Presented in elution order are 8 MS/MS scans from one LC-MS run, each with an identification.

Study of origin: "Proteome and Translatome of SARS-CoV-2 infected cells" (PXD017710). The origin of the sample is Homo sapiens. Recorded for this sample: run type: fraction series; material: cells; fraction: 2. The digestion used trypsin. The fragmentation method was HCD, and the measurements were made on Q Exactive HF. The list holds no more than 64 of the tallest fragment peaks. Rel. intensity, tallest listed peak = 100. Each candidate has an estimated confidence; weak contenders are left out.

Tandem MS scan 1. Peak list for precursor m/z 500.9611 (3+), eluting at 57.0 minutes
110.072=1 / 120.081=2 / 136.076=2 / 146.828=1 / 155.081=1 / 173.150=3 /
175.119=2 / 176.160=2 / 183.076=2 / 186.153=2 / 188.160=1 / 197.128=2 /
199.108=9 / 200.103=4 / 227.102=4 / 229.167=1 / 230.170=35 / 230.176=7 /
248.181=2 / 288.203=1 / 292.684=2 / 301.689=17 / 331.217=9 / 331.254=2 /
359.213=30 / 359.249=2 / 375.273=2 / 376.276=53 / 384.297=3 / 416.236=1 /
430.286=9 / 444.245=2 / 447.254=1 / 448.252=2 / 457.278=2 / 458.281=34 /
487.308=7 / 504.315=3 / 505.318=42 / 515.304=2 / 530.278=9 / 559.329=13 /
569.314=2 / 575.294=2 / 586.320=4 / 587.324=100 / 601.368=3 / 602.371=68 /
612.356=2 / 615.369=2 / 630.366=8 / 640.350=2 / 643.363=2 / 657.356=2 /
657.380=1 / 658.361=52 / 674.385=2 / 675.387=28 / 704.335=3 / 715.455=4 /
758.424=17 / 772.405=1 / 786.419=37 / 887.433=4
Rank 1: [+229.1629]-EVEAQLPEK[+229.1629]
Estimated probability: 99%
Chemical formula: C61[13C]8H115N13[15N]2O21 | Theoretical neutral mass: 1499.8601 Da | Species: Homo sapiens
Explained peaks: 376.28 = y1, 505.32 = y2, 602.37 = y3, 301.69 = y3^2, 715.46 = y4, 359.21 = b1, 458.28 = b2, 587.32 = b3, 658.36 = b4, 786.42 = b5, 359.25 = y1-NH3, 487.31 = y2-H2O, 292.68 = y3-H2O^2, 569.31 = b3-H2O, 640.35 = b4-H2O, 331.22 = a1, 430.29 = a2, 559.33 = a3, 630.37 = a4, 758.42 = a5, 199.11 = internal PE-CO, 200.10 = internal AQ, 227.10 = internal PE, 230.17 = intact tag

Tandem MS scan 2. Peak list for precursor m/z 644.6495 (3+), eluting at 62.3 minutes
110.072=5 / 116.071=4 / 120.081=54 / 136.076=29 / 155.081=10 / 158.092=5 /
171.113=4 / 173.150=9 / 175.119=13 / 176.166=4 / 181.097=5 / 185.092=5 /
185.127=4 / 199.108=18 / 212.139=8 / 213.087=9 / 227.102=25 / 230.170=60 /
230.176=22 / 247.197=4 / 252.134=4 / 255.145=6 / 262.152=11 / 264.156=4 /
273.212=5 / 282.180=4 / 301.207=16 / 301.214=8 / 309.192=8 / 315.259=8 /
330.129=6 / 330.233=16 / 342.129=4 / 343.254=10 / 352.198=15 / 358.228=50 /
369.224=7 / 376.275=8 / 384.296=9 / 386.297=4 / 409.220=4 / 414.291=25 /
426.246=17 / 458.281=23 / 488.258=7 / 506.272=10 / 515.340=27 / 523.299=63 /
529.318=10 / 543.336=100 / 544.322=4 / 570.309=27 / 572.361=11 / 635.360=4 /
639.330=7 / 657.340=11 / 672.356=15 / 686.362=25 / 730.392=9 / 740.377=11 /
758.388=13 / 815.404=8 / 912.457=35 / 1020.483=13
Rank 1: [+229.1629]-QPDSTFDPEYPGPPR
Estimated probability: 99%
Chemical formula: C84[13C]4H127N20[15N]O28 | Theoretical neutral mass: 1930.9264 Da | Species: Homo sapiens
Explained peaks: 175.12 = y1, 369.22 = y3, 426.25 = y4, 523.30 = y5, 262.15 = y5^2, 686.36 = y6, 815.40 = y7, 912.46 = y8, 358.23 = b1, 570.31 = b3, 657.34 = b4, 758.39 = b5, 1020.48 = b7, 158.09 = y1-NH3, 255.15 = y2-NH3, 352.20 = y3-NH3, 409.22 = y4-NH3, 506.27 = y5-NH3, 639.33 = b4-H2O, 740.38 = b5-H2O, 330.23 = a1, 730.39 = a5, 155.08 = internal PG, 185.09 = internal PD-CO, 199.11 = internal PE-CO, 213.09 = internal PD, 227.10 = internal PE, 252.13 = internal PGP, 342.13 = internal DPE, 120.08 = Imm-F, 136.08 = Imm-Y, 230.17 = intact tag

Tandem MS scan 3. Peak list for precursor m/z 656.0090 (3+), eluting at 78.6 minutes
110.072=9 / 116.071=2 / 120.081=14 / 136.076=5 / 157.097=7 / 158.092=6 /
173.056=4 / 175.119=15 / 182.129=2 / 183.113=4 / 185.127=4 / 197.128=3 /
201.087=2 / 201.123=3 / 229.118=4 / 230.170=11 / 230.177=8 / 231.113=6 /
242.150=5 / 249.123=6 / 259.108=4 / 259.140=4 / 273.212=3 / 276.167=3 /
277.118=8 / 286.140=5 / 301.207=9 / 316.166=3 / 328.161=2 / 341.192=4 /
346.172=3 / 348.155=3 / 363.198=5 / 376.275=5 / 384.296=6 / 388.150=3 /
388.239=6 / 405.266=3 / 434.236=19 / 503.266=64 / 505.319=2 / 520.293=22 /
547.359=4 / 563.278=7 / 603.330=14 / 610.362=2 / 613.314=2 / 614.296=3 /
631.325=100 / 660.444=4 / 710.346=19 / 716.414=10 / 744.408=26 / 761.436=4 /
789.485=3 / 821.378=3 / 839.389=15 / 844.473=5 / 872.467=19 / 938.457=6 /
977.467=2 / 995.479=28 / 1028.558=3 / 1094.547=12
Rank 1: [+229.1629]-ASDQLQVGVEFEASTR
Estimated probability: 99%
Chemical formula: C81[13C]4H137N22[15N]O30 | Theoretical neutral mass: 1965.0006 Da | Species: Homo sapiens
Explained peaks: 175.12 = y1, 276.17 = y2, 363.20 = y3, 434.24 = y4, 563.28 = y5, 710.35 = y6, 839.39 = y7, 938.46 = y8, 995.48 = y9, 1094.55 = y10, 301.21 = b1, 388.24 = b2, 503.27 = b3, 631.33 = b4, 744.41 = b5, 872.47 = b6, 1028.56 = b8, 158.09 = y1-NH3, 259.14 = y2-NH3, 346.17 = y3-NH3, 821.38 = y7-H2O, 977.47 = y9-H2O, 613.31 = b4-H2O, 614.30 = b4-NH3, 273.21 = a1, 603.33 = a4, 716.41 = a5, 844.47 = a6, 157.10 = internal VG, 201.09 = internal EA, 201.12 = internal VE-CO, 229.12 = internal VE, 242.15 = internal QL, 249.12 = internal EF-CO, 259.11 = internal EF-H2O, 277.12 = internal EF, 286.14 = internal GVE, 348.16 = internal FEA, 120.08 = Imm-F, 230.17 = intact tag

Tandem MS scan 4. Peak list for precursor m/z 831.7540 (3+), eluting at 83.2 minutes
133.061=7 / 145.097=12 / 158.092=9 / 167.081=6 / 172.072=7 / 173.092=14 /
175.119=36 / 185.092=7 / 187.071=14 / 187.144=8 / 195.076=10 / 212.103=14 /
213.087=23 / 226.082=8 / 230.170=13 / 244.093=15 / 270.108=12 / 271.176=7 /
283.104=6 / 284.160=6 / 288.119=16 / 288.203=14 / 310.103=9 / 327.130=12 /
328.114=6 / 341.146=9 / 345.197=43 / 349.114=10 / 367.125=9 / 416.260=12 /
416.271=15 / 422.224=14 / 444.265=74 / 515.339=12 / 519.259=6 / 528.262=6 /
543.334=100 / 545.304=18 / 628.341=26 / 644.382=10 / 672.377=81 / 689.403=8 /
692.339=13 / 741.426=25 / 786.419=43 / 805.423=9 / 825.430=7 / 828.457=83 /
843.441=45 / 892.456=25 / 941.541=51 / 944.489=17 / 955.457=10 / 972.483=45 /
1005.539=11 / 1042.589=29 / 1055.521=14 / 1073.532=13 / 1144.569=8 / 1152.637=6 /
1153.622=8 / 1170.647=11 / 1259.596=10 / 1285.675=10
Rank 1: [+229.1629]-DVVENGETADQTLSLM[+15.9949]EQLR
Estimated probability: 99%
Chemical formula: C100[13C]4H174N27[15N]O40S | Theoretical neutral mass: 2492.2267 Da | Species: Homo sapiens
Explained peaks: 175.12 = y1, 288.20 = y2, 416.26 = y3, 545.30 = y4, 692.34 = y5, 805.42 = y6, 892.46 = y7, 1005.54 = y8, 345.20 = b1, 444.27 = b2, 543.33 = b3, 672.38 = b4, 786.42 = b5, 843.44 = b6, 972.48 = b7, 1073.53 = b8, 1144.57 = b9, 1259.60 = b10, 158.09 = y1-NH3, 271.18 = y2-NH3, 628.34 = y5-CH4SO, 741.43 = y6-CH4SO, 828.46 = y7-CH4SO, 941.54 = y8-CH4SO, 1042.59 = y9-CH4SO, 1170.65 = y10-CH4SO, 1285.68 = y11-CH4SO, 825.43 = b6-H2O, 955.46 = b7-NH3, 1055.52 = b8-H2O, 416.27 = a2, 515.34 = a3, 644.38 = a4, 944.49 = a7, 145.10 = internal TA-CO, 172.07 = internal NG, 173.09 = internal TA, 187.07 = internal GE, 226.08 = internal EN-H2O, 244.09 = internal EN, 270.11 = internal GET-H2O, 288.12 = internal GET, 230.17 = intact tag

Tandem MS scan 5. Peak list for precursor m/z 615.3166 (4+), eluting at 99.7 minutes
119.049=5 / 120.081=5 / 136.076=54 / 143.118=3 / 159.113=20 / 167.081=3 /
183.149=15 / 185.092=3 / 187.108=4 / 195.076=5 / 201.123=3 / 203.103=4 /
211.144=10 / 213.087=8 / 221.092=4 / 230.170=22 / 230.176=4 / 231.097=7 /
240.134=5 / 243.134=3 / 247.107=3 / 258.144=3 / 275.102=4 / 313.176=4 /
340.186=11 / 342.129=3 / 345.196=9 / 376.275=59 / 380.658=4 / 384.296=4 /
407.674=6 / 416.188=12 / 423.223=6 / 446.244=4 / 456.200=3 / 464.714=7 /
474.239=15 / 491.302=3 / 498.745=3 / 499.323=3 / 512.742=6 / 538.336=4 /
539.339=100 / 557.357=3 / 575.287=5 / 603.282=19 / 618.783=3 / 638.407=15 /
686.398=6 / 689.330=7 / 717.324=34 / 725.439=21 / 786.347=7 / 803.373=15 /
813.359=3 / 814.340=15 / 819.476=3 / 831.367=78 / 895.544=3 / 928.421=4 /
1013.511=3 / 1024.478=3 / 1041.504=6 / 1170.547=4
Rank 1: [+229.1629]-DEENNPLETEYGLSVYK[+229.1629]
Estimated probability: 99%
Chemical formula: C103[13C]8H170N22[15N]2O38 | Theoretical neutral mass: 2457.2317 Da | Species: Homo sapiens
Explained peaks: 376.28 = y1, 539.34 = y2, 638.41 = y3, 725.44 = y4, 895.54 = y6, 345.20 = b1, 474.24 = b2, 603.28 = b3, 717.32 = b4, 831.37 = b5, 928.42 = b6, 1041.50 = b7, 1170.55 = b8, 813.36 = b5-H2O, 814.34 = b5-NH3, 1024.48 = b7-NH3, 446.24 = a2, 575.29 = a3, 689.33 = a4, 803.37 = a5, 1013.51 = a7, 159.11 = internal SV-CO, 183.15 = internal PL-CO, 187.11 = internal SV, 201.12 = internal LS, 203.10 = internal ET-CO, 211.14 = internal PL, 213.09 = internal ET-H2O, 221.09 = internal YG, 231.10 = internal ET, 240.13 = internal GLS-H2O, 243.13 = internal LE, 258.14 = internal GLS, 340.19 = internal PLE, 136.08 = Imm-Y, 230.17 = intact tag

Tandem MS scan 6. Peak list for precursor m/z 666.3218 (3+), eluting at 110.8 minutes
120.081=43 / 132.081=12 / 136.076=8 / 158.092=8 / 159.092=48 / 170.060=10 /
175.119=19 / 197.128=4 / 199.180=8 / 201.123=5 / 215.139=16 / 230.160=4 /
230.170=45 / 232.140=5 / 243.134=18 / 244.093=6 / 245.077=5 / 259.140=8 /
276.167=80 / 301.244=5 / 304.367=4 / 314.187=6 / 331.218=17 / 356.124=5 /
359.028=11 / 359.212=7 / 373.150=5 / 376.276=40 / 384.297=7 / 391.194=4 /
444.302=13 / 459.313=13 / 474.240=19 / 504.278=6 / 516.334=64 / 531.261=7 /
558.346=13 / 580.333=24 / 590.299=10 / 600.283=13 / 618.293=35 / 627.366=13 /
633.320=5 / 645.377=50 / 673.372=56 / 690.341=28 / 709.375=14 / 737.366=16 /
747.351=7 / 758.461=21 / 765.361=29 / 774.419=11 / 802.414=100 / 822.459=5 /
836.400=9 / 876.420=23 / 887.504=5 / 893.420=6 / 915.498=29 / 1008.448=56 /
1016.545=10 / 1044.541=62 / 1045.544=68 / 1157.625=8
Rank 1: [+229.1629]-EDGSFAGDIWGEIDTR
Estimated probability: 99%
Chemical formula: C84[13C]4H130N21[15N]O31 | Theoretical neutral mass: 1995.9377 Da | Species: Homo sapiens
Explained peaks: 175.12 = y1, 276.17 = y2, 391.19 = y3, 504.28 = y4, 633.32 = y5, 690.34 = y6, 876.42 = y7, 359.21 = b1, 474.24 = b2, 531.26 = b3, 618.29 = b4, 765.36 = b5, 836.40 = b6, 893.42 = b7, 1008.45 = b8, 158.09 = y1-NH3, 259.14 = y2-NH3, 600.28 = b4-H2O, 747.35 = b5-H2O, 331.22 = a1, 590.30 = a4, 737.37 = a5, 244.09 = internal AGD, 373.15 = internal WGE, 120.08 = Imm-F, 159.09 = Imm-W, 230.17 = intact tag

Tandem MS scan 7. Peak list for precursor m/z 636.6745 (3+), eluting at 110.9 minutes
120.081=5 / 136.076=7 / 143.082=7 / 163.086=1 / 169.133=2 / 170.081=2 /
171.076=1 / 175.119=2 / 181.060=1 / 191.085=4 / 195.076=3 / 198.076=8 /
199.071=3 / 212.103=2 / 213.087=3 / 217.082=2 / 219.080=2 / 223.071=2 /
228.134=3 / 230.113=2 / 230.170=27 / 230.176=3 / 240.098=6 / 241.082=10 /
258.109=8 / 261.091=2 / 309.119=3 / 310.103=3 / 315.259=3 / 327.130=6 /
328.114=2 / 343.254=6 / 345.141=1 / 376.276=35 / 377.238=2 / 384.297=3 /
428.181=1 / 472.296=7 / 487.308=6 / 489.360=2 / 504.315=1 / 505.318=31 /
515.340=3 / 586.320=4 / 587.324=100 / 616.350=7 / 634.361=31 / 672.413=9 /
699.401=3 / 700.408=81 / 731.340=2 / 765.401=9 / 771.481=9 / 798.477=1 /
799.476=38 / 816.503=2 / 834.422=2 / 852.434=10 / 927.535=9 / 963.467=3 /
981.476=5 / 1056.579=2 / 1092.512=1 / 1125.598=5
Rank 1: [+229.1629]-LEDLVQESMEEK[+229.1629]
Estimated probability: 99%
Chemical formula: C76[13C]8H140N16[15N]2O29S | Theoretical neutral mass: 1906.9963 Da | Species: Homo sapiens
Explained peaks: 376.28 = y1, 505.32 = y2, 634.36 = y3, 765.40 = y4, 852.43 = y5, 981.48 = y6, 343.25 = b1, 472.30 = b2, 587.32 = b3, 700.41 = b4, 799.48 = b5, 927.54 = b6, 1056.58 = b7, 487.31 = y2-H2O, 616.35 = y3-H2O, 834.42 = y5-H2O, 963.47 = y6-H2O, 1092.51 = y7-NH3, 1125.60 = b8-H2O, 315.26 = a1, 672.41 = a4, 771.48 = a5, 191.09 = internal SM-CO, 199.07 = internal ES-H2O, 217.08 = internal ES, 219.08 = internal SM, 228.13 = internal VQ, 230.11 = internal QE-CO, 240.10 = internal QE-H2O, 258.11 = internal QE, 261.09 = internal ME, 327.13 = internal QES-H2O, 345.14 = internal QES, 230.17 = intact tag

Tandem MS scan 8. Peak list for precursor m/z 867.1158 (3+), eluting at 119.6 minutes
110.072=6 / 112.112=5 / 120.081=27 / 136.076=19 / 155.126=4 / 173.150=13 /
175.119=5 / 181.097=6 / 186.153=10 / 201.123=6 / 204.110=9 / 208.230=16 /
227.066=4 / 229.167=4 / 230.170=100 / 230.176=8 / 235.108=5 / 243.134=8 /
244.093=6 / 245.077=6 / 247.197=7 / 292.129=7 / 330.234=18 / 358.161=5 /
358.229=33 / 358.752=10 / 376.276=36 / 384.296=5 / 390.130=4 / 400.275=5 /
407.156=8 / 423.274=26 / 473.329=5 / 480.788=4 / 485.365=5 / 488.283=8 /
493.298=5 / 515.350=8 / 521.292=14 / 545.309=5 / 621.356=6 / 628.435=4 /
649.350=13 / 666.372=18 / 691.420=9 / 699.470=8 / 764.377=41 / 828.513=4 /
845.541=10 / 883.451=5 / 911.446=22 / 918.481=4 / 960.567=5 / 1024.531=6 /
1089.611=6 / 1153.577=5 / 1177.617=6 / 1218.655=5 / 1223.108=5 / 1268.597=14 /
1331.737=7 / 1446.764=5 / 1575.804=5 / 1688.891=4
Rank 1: [+229.1629]-QYQDFLEDLEEDEAIRK[+229.1629]
Estimated probability: 99%
Chemical formula: C109[13C]8H181N25[15N]2O39 | Theoretical neutral mass: 2598.3219 Da | Species: Homo sapiens
Explained peaks: 376.28 = y1, 358.75 = y4^2, 845.54 = y5, 423.27 = y5^2, 960.57 = y6, 480.79 = y6^2, 1089.61 = y7, 545.31 = y7^2, 1218.66 = y8, 1331.74 = y9, 666.37 = y9^2, 1446.76 = y10, 1575.80 = y11, 1688.89 = y12, 918.48 = y13^2, 358.23 = b1, 521.29 = b2, 649.35 = b3, 764.38 = b4, 911.45 = b5, 1024.53 = b6, 1153.58 = b7, 1268.60 = b8, 515.35 = y2-NH3, 628.44 = y3-NH3, 699.47 = y4-NH3, 828.51 = y5-NH3, 330.23 = a1, 493.30 = a2, 621.36 = a3, 883.45 = a5, 227.07 = internal ED-H2O, 243.13 = internal LE, 244.09 = internal QD, 245.08 = internal ED, 292.13 = internal YQ, 358.16 = internal LED, 407.16 = internal YQD, 120.08 = Imm-F, 136.08 = Imm-Y, 230.17 = intact tag